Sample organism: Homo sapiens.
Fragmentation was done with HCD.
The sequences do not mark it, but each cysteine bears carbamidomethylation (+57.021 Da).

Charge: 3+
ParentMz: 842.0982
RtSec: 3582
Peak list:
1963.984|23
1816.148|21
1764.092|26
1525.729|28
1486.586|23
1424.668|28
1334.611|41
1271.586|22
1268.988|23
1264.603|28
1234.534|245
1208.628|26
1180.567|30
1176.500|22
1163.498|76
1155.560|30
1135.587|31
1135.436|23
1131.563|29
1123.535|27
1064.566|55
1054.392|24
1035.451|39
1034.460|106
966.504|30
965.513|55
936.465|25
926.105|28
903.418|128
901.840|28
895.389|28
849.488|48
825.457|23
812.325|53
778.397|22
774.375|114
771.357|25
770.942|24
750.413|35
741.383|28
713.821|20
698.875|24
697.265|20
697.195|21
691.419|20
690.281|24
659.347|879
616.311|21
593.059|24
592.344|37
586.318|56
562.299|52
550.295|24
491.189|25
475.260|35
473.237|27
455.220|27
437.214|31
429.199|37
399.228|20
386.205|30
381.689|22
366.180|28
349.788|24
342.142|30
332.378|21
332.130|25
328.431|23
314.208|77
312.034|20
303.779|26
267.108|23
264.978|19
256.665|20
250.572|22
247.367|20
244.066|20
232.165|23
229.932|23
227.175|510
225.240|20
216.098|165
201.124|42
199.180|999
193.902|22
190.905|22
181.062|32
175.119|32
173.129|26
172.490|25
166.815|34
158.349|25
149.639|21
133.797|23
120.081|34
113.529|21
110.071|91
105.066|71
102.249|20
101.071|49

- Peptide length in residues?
  Residue count: 24.

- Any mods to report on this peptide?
  Nope.

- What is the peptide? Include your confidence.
  LLSQGSILLEHVAEMEDPSTGAAR (confidence 99%)

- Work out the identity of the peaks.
  101.071 imm(Q), 110.071 imm(H), 173.129 int LS-CO, 175.119 y1+, 199.180 a2+, 201.124 int LS, 216.098 int SQ, 227.175 b2+, 267.108 int EH, 314.208 b3+, 332.130 int AEM, 366.180 int EHV, 386.205 int LSQG, 437.214 int EHVA, 475.260 y5+, 562.299 y6+, 586.318 b6+, 659.347 y7+, 774.375 y8+, 903.418 y9+, 1034.460 y10+, 1131.563 b22-NH3++, 1163.498 y11+, 1234.534 y12+

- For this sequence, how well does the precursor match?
  The calculated m/z comes out at 842.0952, for an error of +3.5 ppm.